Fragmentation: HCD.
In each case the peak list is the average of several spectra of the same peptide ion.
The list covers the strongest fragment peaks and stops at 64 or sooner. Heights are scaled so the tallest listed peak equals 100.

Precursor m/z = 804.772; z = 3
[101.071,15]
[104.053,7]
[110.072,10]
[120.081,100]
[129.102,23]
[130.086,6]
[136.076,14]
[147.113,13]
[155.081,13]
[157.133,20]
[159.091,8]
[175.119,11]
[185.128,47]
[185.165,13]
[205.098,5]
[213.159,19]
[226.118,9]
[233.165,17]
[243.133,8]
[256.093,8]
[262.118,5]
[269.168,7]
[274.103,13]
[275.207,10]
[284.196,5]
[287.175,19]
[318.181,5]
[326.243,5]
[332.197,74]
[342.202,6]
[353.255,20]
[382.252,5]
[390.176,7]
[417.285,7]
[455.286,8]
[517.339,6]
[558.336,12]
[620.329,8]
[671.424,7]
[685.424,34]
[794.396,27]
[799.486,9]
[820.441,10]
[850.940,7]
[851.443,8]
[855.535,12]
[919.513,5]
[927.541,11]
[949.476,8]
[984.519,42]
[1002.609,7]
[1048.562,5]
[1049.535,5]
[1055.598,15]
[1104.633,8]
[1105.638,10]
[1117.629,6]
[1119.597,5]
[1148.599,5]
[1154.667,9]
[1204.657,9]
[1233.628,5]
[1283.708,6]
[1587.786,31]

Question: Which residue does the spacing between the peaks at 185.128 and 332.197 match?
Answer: The separation is 147.069, consistent with phenylalanine (F) at residue mass 147.068.

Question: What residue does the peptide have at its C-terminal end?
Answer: Lysine, K.

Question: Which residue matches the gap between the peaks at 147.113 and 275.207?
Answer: Gap 128.094: lysine (K), residue mass 128.095.

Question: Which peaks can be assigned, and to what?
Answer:
y1 147.113
y2 275.207
y5 620.329
y7 820.441
y8 919.513
y9 1048.562
y10 1119.597
y11 1233.628
y14 1587.786
y14++ 794.396
y15++ 850.940
y18++ 984.519
b2 185.128
b3 332.197
y1-H2O 129.102
y1-NH3 130.086
a2 157.133
int. PG 155.081
int. PQ 226.118
int. GLL 284.196
immonium Q 101.071
immonium F 120.081
y15++ 13C 851.443

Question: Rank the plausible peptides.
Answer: ALFIPGLLPQENAEVTVTEDKK (confidence 99%)

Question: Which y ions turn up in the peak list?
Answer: y1, y2, y5, y7, y8, y9, y10, y11, y14, y15 and y18.

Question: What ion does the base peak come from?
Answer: The peak at m/z 120.081 is immonium F: the immonium ion of phenylalanine.

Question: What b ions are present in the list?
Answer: b2 and b3.